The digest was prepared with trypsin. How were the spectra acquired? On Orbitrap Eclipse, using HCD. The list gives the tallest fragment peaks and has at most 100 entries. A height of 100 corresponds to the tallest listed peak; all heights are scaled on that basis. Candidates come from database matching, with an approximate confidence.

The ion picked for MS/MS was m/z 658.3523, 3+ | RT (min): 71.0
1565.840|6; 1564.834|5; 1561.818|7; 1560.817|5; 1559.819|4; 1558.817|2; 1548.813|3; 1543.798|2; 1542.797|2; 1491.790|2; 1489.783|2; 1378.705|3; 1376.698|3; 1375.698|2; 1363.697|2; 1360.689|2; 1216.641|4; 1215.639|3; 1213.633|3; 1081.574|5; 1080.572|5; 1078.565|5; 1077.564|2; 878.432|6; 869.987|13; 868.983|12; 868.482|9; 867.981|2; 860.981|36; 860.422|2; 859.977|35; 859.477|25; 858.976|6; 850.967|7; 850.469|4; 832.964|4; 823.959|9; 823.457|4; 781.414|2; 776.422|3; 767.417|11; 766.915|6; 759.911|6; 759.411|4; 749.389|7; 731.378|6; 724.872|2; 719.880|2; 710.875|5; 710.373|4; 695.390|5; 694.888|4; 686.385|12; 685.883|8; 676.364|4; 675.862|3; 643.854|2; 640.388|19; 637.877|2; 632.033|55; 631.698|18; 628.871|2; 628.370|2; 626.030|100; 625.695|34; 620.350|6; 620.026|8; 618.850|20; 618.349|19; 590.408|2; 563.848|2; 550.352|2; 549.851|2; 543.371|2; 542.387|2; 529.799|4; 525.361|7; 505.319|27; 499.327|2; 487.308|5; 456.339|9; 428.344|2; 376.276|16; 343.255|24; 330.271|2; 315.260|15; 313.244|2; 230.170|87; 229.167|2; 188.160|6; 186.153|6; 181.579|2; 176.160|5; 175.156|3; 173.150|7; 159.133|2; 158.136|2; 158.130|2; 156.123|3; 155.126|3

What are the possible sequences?
[TMT6plex]-LLS[Phospho]DK[TMT6plex]EEDEK[TMT6plex], near certain, 99%

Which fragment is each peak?
230.170 [tag ion] | 315.260 [a1] | 343.255 [b1] | 376.276 [y1] | 428.344 [a2] | 456.339 [b2] | 487.308 [y2-H2O] | 499.327 [b5-H3PO4^2] | 505.319 [y2] | 525.361 [b3-H3PO4] | 563.848 [b6-H3PO4^2] | 618.349 [y6^2] | 618.850 [y6^2+i] | 620.350 [y3] | 625.695 [prec-H3PO4^3] | 628.370 [b7-H3PO4^2] | 628.871 [b7-H3PO4^2+i] | 640.388 [b4-H3PO4] | 675.862 [y7^2] | 676.364 [y7^2+i] | 685.883 [b8-H3PO4^2] | 686.385 [b8-H3PO4^2+i] | 710.373 [y8-H3PO4^2] | 710.875 [y8-H3PO4^2+i] | 731.378 [y4-H2O] | 749.389 [y4] | 766.915 [y9-H3PO4^2] | 767.417 [y9-H3PO4^2+i] | 860.422 [y5-H2O] | 878.432 [y5]

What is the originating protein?
RNA-binding protein, putative (PF3D7_0416000, Q8I1S7), residues 50 to 59.